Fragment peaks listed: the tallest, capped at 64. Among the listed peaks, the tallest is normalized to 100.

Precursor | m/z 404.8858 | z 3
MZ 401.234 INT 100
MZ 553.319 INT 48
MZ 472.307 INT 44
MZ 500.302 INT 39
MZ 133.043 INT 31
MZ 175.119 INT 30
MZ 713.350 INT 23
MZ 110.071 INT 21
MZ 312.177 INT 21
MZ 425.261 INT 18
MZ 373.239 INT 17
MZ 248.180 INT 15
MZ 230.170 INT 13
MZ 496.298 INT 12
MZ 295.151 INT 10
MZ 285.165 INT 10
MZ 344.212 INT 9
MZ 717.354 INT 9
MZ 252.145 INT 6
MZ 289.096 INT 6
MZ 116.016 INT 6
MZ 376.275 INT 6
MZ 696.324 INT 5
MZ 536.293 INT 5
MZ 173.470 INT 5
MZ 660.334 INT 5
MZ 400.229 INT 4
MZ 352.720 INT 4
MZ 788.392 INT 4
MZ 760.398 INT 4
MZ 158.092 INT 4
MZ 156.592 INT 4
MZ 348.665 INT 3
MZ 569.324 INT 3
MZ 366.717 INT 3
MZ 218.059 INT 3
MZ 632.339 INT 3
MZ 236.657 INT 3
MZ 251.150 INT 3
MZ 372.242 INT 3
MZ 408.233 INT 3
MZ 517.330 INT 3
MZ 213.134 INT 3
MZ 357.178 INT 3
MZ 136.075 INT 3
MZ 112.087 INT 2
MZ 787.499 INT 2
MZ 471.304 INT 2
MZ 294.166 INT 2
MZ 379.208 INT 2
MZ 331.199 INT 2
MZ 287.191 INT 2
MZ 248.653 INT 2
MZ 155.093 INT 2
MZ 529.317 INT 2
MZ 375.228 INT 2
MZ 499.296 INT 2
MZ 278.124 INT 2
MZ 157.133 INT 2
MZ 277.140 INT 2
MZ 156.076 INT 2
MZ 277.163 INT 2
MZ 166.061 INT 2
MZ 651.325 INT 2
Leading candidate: (+229.16)-GGGVC(+57.02)GAIHR
Confidence in the match: firm, 99%
Modified residues: a TMT 6/10/11-plex tag on the N-terminus and carbamidomethylation on C5; Precursor error: -3.3 ppm; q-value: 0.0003; Protein match: Macro domain-containing protein (CTHT_0030920, G0S469); Residues: 86-95; Protein's organism: Chaetomium thermophilum; Neutral mass: 1211.636 Da; Stretches of unproven order: none
Interpreted peaks: 110.07 = immonium H, 112.09 = immonium R-NH3, 133.04 = immonium C(cam), 156.59 = y2 2+, 158.09 = y1-NH3, 175.12 = y1, 213.13 = y3 2+, 218.06 = int. C(+57.02)G, 230.17 = tag ion, 248.65 = y4 2+, 251.15 = int. IH, 277.16 = y5 2+, 287.19 = b1, 289.10 = int. C(+57.02)GA, 294.17 = y2-H2O, 295.15 = y2-NH3, 312.18 = y2, 344.21 = b2, 348.67 = y6-NH3 2+, 357.18 = y6 2+, 373.24 = a3, 379.21 = int. GAIH, 401.23 = b3, 408.23 = y3-NH3, 425.26 = y3, 472.31 = a4, 496.30 = y4, 500.30 = b4, 536.29 = y5-NH3, 553.32 = y5, 632.34 = a5, 660.33 = b5, 696.32 = y6-NH3, 713.35 = y6, 717.35 = b6, 760.40 = a7, 788.39 = b7

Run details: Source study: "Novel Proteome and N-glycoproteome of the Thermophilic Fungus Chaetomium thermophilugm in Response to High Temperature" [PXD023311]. Organism(s): Thermochaetoides thermophila. Recorded for this sample: strain: CGMCC 3.17990; material: mycelium; medium: CCM medium; time: 3 days growth; temperature: 30, 50 and 55 °C mixed in one TMT set; fraction: 13. Digestion: trypsin. The peptide ions were fragmented by HCD; the mass spectrometer was Q Exactive Plus.